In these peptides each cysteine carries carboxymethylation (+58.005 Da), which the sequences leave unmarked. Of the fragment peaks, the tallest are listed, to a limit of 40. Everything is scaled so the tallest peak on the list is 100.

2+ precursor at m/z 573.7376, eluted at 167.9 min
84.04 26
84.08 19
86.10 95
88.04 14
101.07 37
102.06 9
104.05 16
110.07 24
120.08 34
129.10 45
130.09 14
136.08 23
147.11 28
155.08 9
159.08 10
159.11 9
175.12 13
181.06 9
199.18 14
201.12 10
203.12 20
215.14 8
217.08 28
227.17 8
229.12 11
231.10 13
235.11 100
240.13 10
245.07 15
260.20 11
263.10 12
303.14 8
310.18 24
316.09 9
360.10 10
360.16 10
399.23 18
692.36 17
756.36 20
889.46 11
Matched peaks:
303.14	y2
360.16	y3
245.07	b2
360.10	b3
88.04	a1
217.08	a2
84.04	immonium E-18
86.10	immonium L/I
102.06	immonium E
110.07	immonium H
120.08	immonium F
Rank 1: DEDAENLGHF
Probability: 45%
Neutral mass: 1145.461 Da

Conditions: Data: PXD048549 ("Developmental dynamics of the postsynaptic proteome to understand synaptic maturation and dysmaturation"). The study's record names Callithrix jacchus and Mus musculus. Sample conditions: health: normal; time: adult; extract: postsynaptic density fraction. Enzymatic digestion was performed using trypsin. Measured on Q Exactive HF-X (HCD).